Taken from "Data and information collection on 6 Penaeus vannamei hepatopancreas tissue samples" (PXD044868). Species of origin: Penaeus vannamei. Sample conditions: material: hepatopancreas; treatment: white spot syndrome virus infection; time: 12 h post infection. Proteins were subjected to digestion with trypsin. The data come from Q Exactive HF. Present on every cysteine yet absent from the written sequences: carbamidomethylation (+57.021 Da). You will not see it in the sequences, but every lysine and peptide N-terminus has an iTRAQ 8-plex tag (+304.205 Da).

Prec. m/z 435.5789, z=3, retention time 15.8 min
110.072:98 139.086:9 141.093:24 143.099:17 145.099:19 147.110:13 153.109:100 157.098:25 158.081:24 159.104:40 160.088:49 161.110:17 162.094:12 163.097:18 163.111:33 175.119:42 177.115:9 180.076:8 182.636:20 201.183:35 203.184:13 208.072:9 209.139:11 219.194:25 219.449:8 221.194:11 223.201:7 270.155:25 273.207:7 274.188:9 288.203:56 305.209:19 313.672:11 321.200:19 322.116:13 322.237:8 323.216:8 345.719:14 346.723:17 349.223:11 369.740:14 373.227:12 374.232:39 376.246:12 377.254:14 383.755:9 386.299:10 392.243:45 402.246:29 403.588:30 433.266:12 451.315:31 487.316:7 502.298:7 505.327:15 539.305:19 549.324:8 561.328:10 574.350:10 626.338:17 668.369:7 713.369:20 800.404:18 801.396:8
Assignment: SLSSSHQVR (prob. 99%)
Elemental formula: C47[13C]7H93N18[15N]O18; Theoretical neutral mass: 1303.7151 Da; Bond coverage: 8 of 8; Order taken from the database: none
Fragment assignments: 110.072 [Imm-H] | 175.119 [y1+] | 270.155 [y4++] | 274.188 [y2+] | 313.672 [y5++] | 392.243 [b1+] | 402.246 [y3+] | 487.316 [b2-H2O+] | 505.327 [b2+] | 539.305 [y4+] | 574.350 [b3-H2O+] | 626.338 [y5+] | 713.369 [y6+] | 800.404 [y7+]